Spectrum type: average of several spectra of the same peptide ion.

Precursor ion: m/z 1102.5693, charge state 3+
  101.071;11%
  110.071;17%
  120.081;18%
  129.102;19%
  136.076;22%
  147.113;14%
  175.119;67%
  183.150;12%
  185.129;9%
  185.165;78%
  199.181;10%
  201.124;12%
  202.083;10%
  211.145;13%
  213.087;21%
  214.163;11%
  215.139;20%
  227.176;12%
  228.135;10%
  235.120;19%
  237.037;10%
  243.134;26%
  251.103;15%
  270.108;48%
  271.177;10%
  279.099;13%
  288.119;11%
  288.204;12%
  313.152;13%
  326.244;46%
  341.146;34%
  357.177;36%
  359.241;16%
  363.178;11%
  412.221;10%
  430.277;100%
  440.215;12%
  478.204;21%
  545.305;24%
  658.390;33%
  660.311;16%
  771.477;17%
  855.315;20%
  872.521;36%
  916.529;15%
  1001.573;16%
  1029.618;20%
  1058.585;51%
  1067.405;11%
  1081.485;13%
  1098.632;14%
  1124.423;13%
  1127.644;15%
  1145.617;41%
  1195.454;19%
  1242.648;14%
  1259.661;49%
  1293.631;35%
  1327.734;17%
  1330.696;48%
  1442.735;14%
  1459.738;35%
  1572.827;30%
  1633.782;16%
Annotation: 101.071 = immonium Q; 110.071 = immonium H; 175.119 = y1+; 183.150 = int. LP-CO; 185.129 = int. AL; 185.165 = a2+; 199.181 = int. IL-CO; 202.083 = int. NS; 211.145 = int. LP; 213.087 = int. PD; 215.139 = int. TI; 227.176 = int. IL; 228.135 = int. GAV; 235.120 = int. PH; 243.134 = int. LE; 270.108 = int. PDG; 271.177 = y2-NH3+; 288.119 = int. GET; 288.204 = y2+; 326.244 = b3+; 341.146 = int. PDGA; 357.177 = int. QDL; 359.241 = y3+; 363.178 = int. PHQ; 430.277 = y4+; 440.215 = int. PDGAV; 478.204 = int. PHQD; 545.305 = y5+; 658.390 = y6+; 771.477 = y7+; 872.521 = y8+; 916.529 = b8+; 1001.573 = y9+; 1029.618 = b9+; 1058.585 = y10+; 1145.617 = y11+; 1259.661 = y12+; 1330.696 = y13+; 1459.738 = y14+; 1572.827 = y15+
Potential peptides:
1. IVILPHQDLC[+162.0528]PDGAVLEANSGETILDAALR (confidence 0.99)
Mods: a hexose on C10; Protein: 2Fe-2S ferredoxin (fdx, P0A9R4); Species: Escherichia coli; Residues the ladder does not order: I1-I3, L4-D8, C10-V15

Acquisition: The sample was obtained from Escherichia coli. Peptide fragmentation: HCD.